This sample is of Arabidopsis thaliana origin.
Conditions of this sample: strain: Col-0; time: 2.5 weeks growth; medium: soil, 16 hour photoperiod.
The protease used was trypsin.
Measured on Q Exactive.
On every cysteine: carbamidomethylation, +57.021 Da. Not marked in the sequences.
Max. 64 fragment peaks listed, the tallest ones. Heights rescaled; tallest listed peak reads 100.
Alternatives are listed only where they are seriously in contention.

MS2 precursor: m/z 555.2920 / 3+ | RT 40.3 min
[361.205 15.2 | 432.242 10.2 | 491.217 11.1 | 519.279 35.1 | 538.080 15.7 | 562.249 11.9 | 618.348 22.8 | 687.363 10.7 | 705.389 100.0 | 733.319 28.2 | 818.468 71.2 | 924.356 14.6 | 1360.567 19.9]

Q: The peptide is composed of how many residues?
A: Its length is 16 residues.

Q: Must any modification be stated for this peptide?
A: No.

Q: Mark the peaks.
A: {"y3": 361.21, "y4": 432.24, "b4": 491.22, "y5": 519.28, "b5": 562.25, "y6": 618.35, "y7-H2O": 687.36, "y7": 705.39, "b7": 733.32, "y8": 818.47}

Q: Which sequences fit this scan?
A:
  FDIDANGILSVSAVDK, probability 99%

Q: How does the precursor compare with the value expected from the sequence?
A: Calculated m/z: 555.2894; error: +4.6 ppm.

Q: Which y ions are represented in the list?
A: y3, y4, y5, y6, y7 and y8.